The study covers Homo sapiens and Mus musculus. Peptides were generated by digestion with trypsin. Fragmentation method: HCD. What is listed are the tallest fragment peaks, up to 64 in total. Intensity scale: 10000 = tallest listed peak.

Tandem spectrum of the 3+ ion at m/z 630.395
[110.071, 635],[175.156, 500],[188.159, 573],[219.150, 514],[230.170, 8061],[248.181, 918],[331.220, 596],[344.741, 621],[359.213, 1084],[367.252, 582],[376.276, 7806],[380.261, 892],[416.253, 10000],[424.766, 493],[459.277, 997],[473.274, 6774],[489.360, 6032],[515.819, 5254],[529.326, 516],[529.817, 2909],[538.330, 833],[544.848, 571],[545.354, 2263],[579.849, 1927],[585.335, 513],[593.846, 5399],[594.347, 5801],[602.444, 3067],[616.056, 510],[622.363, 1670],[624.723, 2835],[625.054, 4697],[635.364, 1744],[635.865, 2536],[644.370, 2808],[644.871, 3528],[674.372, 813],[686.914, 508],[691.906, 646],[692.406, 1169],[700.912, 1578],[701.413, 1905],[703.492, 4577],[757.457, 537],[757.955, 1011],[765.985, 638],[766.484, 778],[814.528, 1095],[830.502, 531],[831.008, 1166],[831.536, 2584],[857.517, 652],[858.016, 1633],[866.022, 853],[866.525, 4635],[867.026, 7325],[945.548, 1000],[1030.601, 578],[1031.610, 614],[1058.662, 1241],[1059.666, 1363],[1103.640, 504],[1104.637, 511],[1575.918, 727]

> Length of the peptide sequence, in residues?
The peptide has 10 residues.

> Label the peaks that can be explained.
376.276 y(1), 489.360 y(2), 602.444 y(3), 703.492 y(4), 765.985 y(9)^2, 359.213 b(1), 416.253 b(3)^2, 945.548 b(4), 473.274 b(4)^2, 529.817 b(5)^2, 593.846 b(6)^2, 644.370 b(7)^2, 700.912 b(8)^2, 757.457 b(9)^2, 814.528 y(5)-NH3, 585.335 b(6)-NH3^2, 635.364 b(7)-H2O^2, 691.906 b(8)-H2O^2, 331.220 a(1), 624.723 p-NH3^3, 230.170 cleaved tag, 594.347 b(6)^2 13C, 625.054 p-NH3^3 13C, 635.865 b(7)-H2O^2 13C, 644.871 b(7)^2 13C, 701.413 b(8)^2 13C, 766.484 y(9)^2 13C

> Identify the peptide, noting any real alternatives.
* [+229.1629]-EK[+229.1629]DNIQTLLK[+229.1629] [almost certain]

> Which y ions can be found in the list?
y1, y2, y3, y4 and y9.

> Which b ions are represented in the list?
b1, b3, b4, b5, b6, b7, b8 and b9.

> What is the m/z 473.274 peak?
m/z 473.274 = b(4)^2; the first 4 residues (EKDN), charge 2+.

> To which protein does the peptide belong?
Ankycorbin (Rai14, Q9EP71, Mus musculus), residues 833 to 842.